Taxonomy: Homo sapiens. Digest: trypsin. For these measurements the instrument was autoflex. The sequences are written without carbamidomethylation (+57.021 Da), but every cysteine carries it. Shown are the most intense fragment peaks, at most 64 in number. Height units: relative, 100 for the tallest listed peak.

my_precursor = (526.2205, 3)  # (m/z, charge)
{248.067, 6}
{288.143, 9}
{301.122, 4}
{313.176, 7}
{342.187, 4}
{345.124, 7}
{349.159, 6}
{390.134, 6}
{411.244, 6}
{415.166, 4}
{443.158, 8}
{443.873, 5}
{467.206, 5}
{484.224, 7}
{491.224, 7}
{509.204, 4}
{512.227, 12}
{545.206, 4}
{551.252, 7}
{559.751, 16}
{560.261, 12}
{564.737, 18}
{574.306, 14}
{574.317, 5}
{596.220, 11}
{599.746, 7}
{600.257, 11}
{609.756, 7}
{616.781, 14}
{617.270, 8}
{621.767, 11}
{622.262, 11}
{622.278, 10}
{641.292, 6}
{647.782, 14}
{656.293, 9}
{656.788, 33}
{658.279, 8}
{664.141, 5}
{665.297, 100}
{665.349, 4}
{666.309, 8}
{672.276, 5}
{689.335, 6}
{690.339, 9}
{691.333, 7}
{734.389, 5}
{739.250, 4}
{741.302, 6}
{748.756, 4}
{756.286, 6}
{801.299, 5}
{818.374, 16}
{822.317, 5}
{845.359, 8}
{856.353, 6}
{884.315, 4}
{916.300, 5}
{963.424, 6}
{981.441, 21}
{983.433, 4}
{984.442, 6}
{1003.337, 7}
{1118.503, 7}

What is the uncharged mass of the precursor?
Applying (m/z − 1.00728) × 3 yields 1575.640 Da.

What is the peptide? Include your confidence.
SCPNHYEDYVHR [high]

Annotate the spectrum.
248.067 b2; 345.124 b3; 349.159 int(PNH); 411.244 y3; 491.224 y7++; 559.751 y8++; 574.306 y4; 596.220 b5; 616.781 y9++; 656.293 y10-H2O++; 656.788 y10-NH3++; 665.297 y10++; 689.335 y5; 756.286 int(PNHYED); 818.374 y6; 963.424 y7-H2O; 981.441 y7; 1003.337 b8; 1118.503 y8

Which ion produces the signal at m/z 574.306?
The ion observed at m/z 574.306 is y4. It represents the last 4 residues (YVHR), charge 1+.

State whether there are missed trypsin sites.
None.

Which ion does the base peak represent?
The signal at m/z 665.297 corresponds to y10++, namely the last 10 residues (PNHYEDYVHR), charge 2+.